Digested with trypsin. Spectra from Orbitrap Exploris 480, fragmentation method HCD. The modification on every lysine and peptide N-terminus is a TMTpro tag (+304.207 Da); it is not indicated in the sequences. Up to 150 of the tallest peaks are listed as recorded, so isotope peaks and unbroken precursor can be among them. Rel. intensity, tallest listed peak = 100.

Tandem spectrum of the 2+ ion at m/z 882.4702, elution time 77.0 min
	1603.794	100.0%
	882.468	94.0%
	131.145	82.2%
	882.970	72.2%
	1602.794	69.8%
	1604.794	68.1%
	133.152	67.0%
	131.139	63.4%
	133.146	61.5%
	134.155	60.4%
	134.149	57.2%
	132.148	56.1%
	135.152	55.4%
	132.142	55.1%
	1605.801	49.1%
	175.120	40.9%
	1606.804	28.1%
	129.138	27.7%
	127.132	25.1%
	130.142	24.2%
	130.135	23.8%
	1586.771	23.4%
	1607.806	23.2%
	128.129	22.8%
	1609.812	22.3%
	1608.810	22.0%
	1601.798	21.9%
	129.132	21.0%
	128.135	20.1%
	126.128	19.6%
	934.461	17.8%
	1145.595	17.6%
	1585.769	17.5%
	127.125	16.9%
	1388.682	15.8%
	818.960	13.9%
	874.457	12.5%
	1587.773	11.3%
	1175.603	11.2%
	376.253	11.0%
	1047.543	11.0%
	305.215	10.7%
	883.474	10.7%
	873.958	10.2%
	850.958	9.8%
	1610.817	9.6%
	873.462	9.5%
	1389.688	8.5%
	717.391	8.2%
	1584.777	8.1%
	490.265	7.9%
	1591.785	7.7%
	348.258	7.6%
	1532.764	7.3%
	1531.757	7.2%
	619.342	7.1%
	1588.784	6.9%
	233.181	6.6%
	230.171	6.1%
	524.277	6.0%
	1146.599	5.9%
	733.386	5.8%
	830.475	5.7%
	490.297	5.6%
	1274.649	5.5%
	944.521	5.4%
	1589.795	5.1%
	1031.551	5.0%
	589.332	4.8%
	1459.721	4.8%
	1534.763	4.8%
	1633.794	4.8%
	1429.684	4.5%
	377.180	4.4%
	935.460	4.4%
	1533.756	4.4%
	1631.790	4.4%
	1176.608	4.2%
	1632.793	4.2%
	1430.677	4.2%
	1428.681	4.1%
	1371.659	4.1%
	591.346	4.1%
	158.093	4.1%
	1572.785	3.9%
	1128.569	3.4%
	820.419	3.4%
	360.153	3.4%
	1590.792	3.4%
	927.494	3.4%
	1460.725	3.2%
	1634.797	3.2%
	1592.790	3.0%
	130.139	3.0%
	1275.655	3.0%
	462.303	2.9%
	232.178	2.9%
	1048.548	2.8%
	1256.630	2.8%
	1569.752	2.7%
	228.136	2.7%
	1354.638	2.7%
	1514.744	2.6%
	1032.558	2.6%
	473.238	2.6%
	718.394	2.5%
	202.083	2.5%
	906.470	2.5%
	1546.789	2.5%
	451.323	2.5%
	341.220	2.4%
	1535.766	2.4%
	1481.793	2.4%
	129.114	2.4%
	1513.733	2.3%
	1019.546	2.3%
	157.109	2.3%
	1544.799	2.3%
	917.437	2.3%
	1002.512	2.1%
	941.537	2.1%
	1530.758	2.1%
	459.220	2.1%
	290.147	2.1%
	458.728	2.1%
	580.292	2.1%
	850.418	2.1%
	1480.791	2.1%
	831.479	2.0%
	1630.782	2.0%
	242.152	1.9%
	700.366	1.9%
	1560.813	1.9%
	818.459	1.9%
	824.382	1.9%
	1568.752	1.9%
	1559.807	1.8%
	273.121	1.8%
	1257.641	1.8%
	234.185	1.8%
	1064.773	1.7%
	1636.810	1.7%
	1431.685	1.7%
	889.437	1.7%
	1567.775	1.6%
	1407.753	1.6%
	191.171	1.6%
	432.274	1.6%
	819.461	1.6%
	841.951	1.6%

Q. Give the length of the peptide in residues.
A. Peptide length = 13 residues.

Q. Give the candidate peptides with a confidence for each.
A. ANENSNIQVLSDR, almost certain, 99%

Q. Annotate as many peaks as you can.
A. tag reporter = 126.128; tag reporter = 127.125; tag reporter = 127.132; tag reporter = 128.129; tag reporter = 128.135; R immonium = 129.114; tag reporter = 129.132; tag reporter = 129.138; tag reporter = 130.135; tag reporter = 130.139; tag reporter = 130.142; tag reporter = 131.139; tag reporter = 131.145; tag reporter = 132.142; tag reporter = 132.148; tag reporter = 133.146; tag reporter = 133.152; tag reporter = 134.149; tag reporter = 134.155; tag reporter = 135.152; y(1)-H2O = 157.109; y(1)-NH3 = 158.093; y(1) = 175.120; y(2)-NH3 = 273.121; y(2) = 290.147; tag ion = 305.215; internal IQV = 341.220; a(1) = 348.258; y(3)-NH3 = 360.153; b(1) = 376.253; y(3) = 377.180; a(2) = 462.303; y(4)-NH3 = 473.238; y(4) = 490.265; b(2) = 490.297; y(5) = 589.332; a(3) = 591.346; b(3) = 619.342; y(6)-NH3 = 700.366; y(6) = 717.391; y(6) isotope = 718.394; b(4) = 733.386; b(5) = 820.419; y(7) = 830.475; y(7) isotope = 831.479; parent-H2O++ = 873.462; parent-H2O++ isotope = 873.958; parent-H2O++ 2nd isotope = 874.457; parent++ = 882.468; parent++ isotope = 882.970; parent++ 2nd isotope = 883.474; a(6) = 906.470; b(6)-NH3 = 917.437; y(8)-NH3 = 927.494; b(6) = 934.461; b(6) isotope = 935.460; y(8) = 944.521; a(7) = 1019.546; y(9) = 1031.551; y(9) isotope = 1032.558; b(7) = 1047.543; b(7) isotope = 1048.548; y(10)-NH3 = 1128.569; y(10) = 1145.595; y(10) isotope = 1146.599; b(8) = 1175.603; b(8) isotope = 1176.608; y(11)-H2O = 1256.630; y(11)-H2O isotope = 1257.641; y(12)-NH3 = 1371.659; y(12) = 1388.682; y(12) isotope = 1389.688; b(12)-NH3 = 1572.785

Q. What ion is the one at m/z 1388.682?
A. Assignment for m/z 1388.682: y(12), i.e. the last 12 residues (NENSNIQVLSDR), charge 1+.

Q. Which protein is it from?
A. Pre-mRNA 3'-end-processing factor FIP1 (Fip1l1, Q9D824), residues 308 to 320.